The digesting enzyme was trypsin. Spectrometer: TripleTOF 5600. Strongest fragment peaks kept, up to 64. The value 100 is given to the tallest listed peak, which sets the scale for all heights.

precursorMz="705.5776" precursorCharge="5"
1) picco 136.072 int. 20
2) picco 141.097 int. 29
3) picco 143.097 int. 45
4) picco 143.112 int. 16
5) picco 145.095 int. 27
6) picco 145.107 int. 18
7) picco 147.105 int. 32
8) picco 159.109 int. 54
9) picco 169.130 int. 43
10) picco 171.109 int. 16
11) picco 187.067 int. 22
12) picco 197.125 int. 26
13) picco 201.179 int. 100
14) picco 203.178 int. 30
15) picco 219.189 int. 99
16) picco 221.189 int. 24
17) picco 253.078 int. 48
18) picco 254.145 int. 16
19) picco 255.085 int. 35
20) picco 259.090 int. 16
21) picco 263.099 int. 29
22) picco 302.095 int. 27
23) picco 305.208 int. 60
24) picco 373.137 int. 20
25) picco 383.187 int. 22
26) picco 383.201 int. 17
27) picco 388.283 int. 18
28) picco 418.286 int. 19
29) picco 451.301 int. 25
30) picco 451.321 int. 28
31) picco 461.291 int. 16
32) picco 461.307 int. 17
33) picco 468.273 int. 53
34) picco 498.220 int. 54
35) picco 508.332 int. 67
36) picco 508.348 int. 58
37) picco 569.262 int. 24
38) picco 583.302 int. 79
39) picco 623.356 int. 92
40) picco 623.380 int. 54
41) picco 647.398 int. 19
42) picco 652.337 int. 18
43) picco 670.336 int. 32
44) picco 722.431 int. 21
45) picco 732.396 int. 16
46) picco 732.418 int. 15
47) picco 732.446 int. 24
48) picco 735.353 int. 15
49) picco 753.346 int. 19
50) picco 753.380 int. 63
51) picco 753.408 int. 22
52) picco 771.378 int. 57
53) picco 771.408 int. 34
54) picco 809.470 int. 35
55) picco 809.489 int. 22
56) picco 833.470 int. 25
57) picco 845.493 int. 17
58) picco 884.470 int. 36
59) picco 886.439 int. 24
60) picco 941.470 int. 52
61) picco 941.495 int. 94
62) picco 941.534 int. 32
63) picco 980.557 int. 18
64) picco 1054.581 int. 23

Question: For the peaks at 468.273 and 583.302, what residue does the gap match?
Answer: gap=115.029; residue=aspartate (D); residue mass=115.027

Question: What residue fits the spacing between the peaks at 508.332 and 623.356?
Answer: The spacing of 115.024 matches aspartate (D), whose residue mass is 115.027.

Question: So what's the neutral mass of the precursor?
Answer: The expression (m/z − 1.00728) × 5 evaluates to 3522.852 Da.

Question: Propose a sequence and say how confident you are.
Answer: (itraq8)-YDSTLGIFDADVK(itraq8)PVGEDAISVDGK(itraq8)
Certainty: 99%
Not ruled out: none

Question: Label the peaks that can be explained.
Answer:
941.50  b6+
623.36  y3+
583.30  b2+
508.33  y2+
753.38  b4-H2O+
771.38  b4+
498.22  internal PVGED
468.27  b1+
884.47  b5+
809.47  y5+
670.34  b3+
451.32  y1+
1054.58  b7+
722.43  y4+
373.14  internal GEDA
647.40  internal DVK(itraq8)
652.34  b3-H2O+